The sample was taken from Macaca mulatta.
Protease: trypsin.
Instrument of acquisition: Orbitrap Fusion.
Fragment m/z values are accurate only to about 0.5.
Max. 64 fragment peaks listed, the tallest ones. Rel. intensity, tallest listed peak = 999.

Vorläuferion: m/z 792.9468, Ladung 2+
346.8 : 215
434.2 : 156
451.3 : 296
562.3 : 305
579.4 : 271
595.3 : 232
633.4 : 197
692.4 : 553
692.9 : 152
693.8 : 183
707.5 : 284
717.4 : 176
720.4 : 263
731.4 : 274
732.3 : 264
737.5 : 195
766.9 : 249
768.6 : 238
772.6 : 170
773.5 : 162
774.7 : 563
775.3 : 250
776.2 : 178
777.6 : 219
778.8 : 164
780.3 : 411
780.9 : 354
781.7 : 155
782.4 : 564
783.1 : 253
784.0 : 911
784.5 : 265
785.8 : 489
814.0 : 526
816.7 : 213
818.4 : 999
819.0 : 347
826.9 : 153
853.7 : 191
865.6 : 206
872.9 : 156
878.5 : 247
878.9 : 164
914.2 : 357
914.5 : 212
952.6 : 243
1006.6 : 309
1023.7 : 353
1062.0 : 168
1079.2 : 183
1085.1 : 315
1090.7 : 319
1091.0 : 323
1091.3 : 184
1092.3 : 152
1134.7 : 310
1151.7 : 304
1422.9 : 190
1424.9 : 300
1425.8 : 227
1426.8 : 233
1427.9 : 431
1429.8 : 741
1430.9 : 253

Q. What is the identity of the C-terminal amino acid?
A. The residue is lysine (K).

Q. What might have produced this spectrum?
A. [TMTpro]-EQASASGAQK[TMTpro]
Confidence in the match: 0.99

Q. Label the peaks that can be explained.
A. 434.2: b1; 451.3: y1; 562.3: b2; 579.4: y2; 633.4: b3; 692.4: a4; 707.5: y4; 720.4: b4; 784.0: prec-H2O²⁺; 865.6: y6; 878.5: b6; 952.6: y7; 1006.6: b8; 1023.7: y8; 1134.7: b9; 1151.7: y9

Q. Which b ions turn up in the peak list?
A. b1, b2, b3, b4, b6, b8 and b9.